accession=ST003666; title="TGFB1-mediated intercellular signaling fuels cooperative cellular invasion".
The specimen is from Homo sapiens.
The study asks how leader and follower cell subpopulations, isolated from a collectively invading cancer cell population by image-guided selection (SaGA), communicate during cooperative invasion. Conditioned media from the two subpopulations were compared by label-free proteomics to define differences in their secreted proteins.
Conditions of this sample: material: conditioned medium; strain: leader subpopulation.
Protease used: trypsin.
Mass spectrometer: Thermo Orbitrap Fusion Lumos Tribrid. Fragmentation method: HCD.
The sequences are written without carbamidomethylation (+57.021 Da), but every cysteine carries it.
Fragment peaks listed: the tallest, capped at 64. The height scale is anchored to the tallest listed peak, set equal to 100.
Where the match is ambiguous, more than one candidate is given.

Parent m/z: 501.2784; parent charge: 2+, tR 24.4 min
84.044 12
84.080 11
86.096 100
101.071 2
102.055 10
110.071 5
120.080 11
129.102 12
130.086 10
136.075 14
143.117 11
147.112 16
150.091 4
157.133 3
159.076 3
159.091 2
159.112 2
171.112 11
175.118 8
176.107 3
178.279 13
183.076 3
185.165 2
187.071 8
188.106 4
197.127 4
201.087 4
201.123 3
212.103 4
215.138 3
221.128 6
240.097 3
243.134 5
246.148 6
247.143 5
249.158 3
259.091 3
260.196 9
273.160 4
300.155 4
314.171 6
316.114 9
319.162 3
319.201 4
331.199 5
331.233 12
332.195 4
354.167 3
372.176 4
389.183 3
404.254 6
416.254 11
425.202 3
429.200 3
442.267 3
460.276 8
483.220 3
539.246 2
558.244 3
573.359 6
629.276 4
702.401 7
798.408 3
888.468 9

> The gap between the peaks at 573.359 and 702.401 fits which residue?
Observed 129.042, residue mass 129.043, matched to glutamate (E).

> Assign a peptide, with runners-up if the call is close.
1. GELELAELK: 98%

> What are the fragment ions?
y1 +K 147.112 | y2 +L 260.196 | y4 +AE 460.276 | y5 +L 573.359 | y6 +E 702.401 | b2 +GE 187.071 | b3 +L 300.155 | b4 +E 429.200 | y1-H2O 129.102 | y1-NH3 130.086 | y4-H2O 442.267 | a2 159.076 | ELA internal 314.171 | ELE-H2O internal 354.167 | ELE internal 372.176 | immonium E-H2O 84.044 | immonium K-NH3 84.080 | immonium L/I 86.096 | immonium E 102.055

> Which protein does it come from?
Exonuclease V (EXO5, Q9H790), residues 190 to 198.

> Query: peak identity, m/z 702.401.
m/z 702.401, ion y6, the last 6 residues (ELAELK), charge 1+.